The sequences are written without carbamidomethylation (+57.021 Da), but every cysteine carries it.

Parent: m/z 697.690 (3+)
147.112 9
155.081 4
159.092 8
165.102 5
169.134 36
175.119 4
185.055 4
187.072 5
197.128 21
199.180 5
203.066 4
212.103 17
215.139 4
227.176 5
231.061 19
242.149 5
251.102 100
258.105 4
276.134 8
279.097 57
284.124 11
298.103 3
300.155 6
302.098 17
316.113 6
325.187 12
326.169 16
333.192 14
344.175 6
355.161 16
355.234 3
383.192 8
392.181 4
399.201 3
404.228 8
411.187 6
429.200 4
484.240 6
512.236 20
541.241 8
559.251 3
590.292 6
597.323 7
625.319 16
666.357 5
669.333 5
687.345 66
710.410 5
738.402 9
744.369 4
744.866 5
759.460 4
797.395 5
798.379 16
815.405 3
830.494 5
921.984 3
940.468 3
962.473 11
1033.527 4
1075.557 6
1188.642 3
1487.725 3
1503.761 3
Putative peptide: DYIPVEGELLFQPGEAWK
Reliability: 0.99
Alternative assignments: none
PTMs: none | Elemental formula: C99H143N21O29 | Monoisotopic mass: 2090.0361 Da | Matched intensity: 75% | Bond coverage: 11 of 17 | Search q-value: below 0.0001 | Residues whose order the peaks leave open: D1-Y2, P4-E8, G14-E15
Fragment annotation:
147.112 y1
155.081 internal PG
159.092 Imm-W
169.134 internal PV-CO
187.072 internal EG
197.128 internal PV
199.180 internal LL-CO
227.176 internal LL
251.102 a2
276.134 internal FQ
279.097 b2
284.124 internal PGE
298.103 internal EGE-H2O
300.155 internal GEL
316.113 internal EGE
326.169 internal PVE
333.192 y2
344.175 y6^2+
355.161 internal PGEA
383.192 internal PVEG
392.181 b3
399.201 y7-H2O^2+
404.228 y3
429.200 internal EGEL
512.236 internal PVEGE
541.241 internal PGEAW
590.292 y5
625.319 internal PVEGEL
669.333 y6-H2O
687.345 y6
797.395 y7-H2O
798.379 y7-NH3
815.405 y7
962.473 y8
1075.557 y9
1188.642 y10

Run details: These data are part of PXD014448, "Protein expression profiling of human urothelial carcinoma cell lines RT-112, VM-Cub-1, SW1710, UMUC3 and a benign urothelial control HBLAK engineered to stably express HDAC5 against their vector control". The material is from Homo sapiens. Recorded for this sample: strain: RT-112; material: cultured cells; genotype: empty vector control; health: urothelial carcinoma; medium: DMEM GlutaMAX with 10% fetal calf serum. Proteolytic enzyme: trypsin. The fragmentation method was HCD, and the measurements were made on Q Exactive.